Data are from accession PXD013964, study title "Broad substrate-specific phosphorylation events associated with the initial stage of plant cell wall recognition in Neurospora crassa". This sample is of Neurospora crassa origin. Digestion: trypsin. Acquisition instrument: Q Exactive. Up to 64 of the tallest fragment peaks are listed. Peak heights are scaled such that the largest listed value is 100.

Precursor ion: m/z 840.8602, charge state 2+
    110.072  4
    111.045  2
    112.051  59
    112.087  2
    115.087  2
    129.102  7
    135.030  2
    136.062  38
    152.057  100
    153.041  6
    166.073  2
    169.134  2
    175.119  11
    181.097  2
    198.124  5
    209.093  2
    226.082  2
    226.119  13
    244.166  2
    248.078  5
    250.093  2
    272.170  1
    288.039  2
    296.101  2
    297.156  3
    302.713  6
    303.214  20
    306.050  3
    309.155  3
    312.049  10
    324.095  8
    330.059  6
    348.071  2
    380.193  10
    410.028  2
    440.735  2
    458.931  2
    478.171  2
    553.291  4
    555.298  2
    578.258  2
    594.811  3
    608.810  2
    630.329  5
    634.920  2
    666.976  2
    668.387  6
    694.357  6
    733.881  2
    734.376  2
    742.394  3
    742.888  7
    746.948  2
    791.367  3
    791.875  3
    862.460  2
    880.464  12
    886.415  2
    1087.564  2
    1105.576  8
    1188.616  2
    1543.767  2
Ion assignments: 110.072: imm. H; 112.087: imm. R-NH3; 175.119: y1; 226.119: b3-H3PO4; 296.101: a3; 297.156: b4-H3PO4; 303.214: y2; 324.095: b3; 440.735: y7²⁺; 478.171: b5-H3PO4; 553.291: y9²⁺; 555.298: y4; 578.258: PDLHD internal; 594.811: y10-H3PO4²⁺; 630.329: y11-H3PO4²⁺; 668.387: y5; 791.875: p-H3PO4²⁺; 862.460: y7-H2O; 880.464: y7; 1087.564: y9-H2O; 1105.576: y9; 1188.616: y10-H3PO4
Interpretation: S[Phospho]GVAT[Phospho]PQPDLHDKR, 99%
Theoretical neutral mass: 1679.7070 Da
Precursor error: -0.7 ppm
Matched intensity: 27%
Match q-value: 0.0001
Protein: non-specific serine/threonine protein kinase (stk-10, V5IQP2)
Protein positions: 77-90
Protein's organism: Neurospora crassa